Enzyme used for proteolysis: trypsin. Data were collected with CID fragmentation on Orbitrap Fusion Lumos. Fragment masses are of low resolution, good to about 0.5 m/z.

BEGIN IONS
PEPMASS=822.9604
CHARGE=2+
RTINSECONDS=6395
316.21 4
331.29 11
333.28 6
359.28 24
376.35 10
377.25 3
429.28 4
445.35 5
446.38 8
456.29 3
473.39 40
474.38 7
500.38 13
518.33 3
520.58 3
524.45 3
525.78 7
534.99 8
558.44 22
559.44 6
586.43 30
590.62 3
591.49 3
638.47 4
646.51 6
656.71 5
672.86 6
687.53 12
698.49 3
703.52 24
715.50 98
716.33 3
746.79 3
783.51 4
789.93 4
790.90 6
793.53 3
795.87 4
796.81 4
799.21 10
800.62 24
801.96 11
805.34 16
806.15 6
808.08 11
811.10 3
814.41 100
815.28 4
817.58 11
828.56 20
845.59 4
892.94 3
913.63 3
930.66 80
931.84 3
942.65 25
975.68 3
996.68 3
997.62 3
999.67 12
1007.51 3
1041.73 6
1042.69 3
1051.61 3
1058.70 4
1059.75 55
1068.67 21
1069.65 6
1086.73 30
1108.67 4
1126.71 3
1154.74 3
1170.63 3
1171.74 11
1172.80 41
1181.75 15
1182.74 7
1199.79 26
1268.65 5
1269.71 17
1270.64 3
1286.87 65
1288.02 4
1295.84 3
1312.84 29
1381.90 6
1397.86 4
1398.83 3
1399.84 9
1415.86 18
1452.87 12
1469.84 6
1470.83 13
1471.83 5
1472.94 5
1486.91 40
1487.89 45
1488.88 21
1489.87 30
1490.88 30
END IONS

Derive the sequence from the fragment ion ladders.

Precursor m/z = 822.9604, charge = 2+, neutral mass = 1643.906 Da.

y series (read from the C-terminus; start 19.018, water plus a proton):
y? 333.28: +314.26 = a gap consistent with Q + W
y? 446.38: +113.10 = L/I
y? 559.44: +113.06 = L/I
y? 646.51: +87.07 = S
y? 703.52: +57.01 = G
y? 817.58: +114.06 = N
y? 930.66: +113.08 = L/I
y? 1059.75: +129.09 = E
y? 1172.80: +113.05 = L/I
y? 1286.87: +114.07 = N
Subtracting the last y ion from MH+: 358.04 = E with the terminal +229.16

Here is the b series, read from the N-terminus and starting from a proton (1.007):
b1 359.28: +358.27 = E with the terminal +229.16
b2 473.39: +114.11 = N
b3 586.43: +113.04 = L/I
b4 715.50: +129.07 = E
b5 828.56: +113.06 = L/I
b6 942.65: +114.09 = N
b7 999.67: +57.02 = G
b8 1086.73: +87.06 = S
b9 1199.79: +113.06 = L/I
b10 1312.84: +113.05 = L/I
b11 1399.84: +87.00 = S
b12 1470.83: +70.99 = A
From the last b ion up to MH+ less water: 156.07 = R

Answer: the peptide is (tmt)-ENLELNGSILSAR, with calculated mass 1643.905 Da. The steps do not tell L from I, so the letters chosen there are not shown by the ladders.

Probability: 99%
Marked peaks:
316.21 → y(3)-NH3
331.29 → a(1)
333.28 → y(3)
359.28 → b(1)
429.28 → y(4)-NH3
445.35 → a(2)
446.38 → y(4)
456.29 → b(2)-NH3
473.39 → b(2)
474.38 → b(2) isotope
558.44 → a(3)
559.44 → y(5)
586.43 → b(3)
646.51 → y(6)
687.53 → a(4)
698.49 → b(4)-NH3
703.52 → y(7)
715.50 → b(4)
716.33 → b(4) isotope
800.62 → a(5)
814.41 → prec-H2O++
817.58 → y(8)
828.56 → b(5)
913.63 → y(9)-NH3
930.66 → y(9)
931.84 → y(9) isotope
942.65 → b(6)
999.67 → b(7)
1041.73 → y(10)-H2O
1058.70 → a(8)
1059.75 → y(10)
1068.67 → b(8)-H2O
1086.73 → b(8)
1154.74 → y(11)-H2O
1171.74 → a(9)
1172.80 → y(11)
1181.75 → b(9)-H2O
1199.79 → b(9)
1269.71 → y(12)-NH3
1270.64 → y(12)-NH3 isotope
1286.87 → y(12)
1288.02 → y(12) isotope
1295.84 → b(10)-NH3
1312.84 → b(10)
1381.90 → b(11)-H2O
1399.84 → b(11)
1452.87 → b(12)-H2O
1470.83 → b(12)
1471.83 → b(12) isotope